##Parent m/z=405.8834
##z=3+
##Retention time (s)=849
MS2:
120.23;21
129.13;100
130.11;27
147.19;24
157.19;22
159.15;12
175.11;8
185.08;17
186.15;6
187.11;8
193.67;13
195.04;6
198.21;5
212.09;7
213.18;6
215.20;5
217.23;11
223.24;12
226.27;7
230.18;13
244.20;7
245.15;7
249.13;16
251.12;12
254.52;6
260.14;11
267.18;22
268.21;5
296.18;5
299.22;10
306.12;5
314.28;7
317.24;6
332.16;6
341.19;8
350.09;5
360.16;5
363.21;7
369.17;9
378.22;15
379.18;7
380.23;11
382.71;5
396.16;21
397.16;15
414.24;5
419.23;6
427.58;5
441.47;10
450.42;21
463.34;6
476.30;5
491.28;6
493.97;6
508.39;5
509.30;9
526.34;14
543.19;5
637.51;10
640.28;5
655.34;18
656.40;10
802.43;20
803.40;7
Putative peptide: TKSPFEQ(+0.98)HIK (99%)
Modified residues: deamidation on Q7
Elemental formula: C55H86N14O17
Bonds covered: 7 of 9
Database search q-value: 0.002
Taxon: Homo sapiens
Measured neutral mass: 1214.628 Da
Residues the ladder does not order: T1-K2, Q7-H8
Interpreted peaks:
Imm-F 120.23
y1-H2O 129.13
y1 147.19
b3++ 159.15
b2 230.18
y2 260.14
b3-H2O 299.22
b3 317.24
y3-NH3 380.23
b4-H2O 396.16
b4 414.24
y7++ 450.42
y8++ 493.97
y4-NH3 509.30
y4 526.34
y5 655.34
y6 802.43
y6 isotope 803.40

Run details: Sampled organism(s): Homo sapiens. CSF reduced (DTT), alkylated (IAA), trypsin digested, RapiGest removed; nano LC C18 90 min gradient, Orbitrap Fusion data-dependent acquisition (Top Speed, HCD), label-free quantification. Recorded for this sample: material: cerebrospinal fluid; time: first demyelinating attack. Cleavage enzyme: trypsin. Which instrument? Orbitrap Fusion. Fragment masses are of low resolution, good to about 0.5 m/z.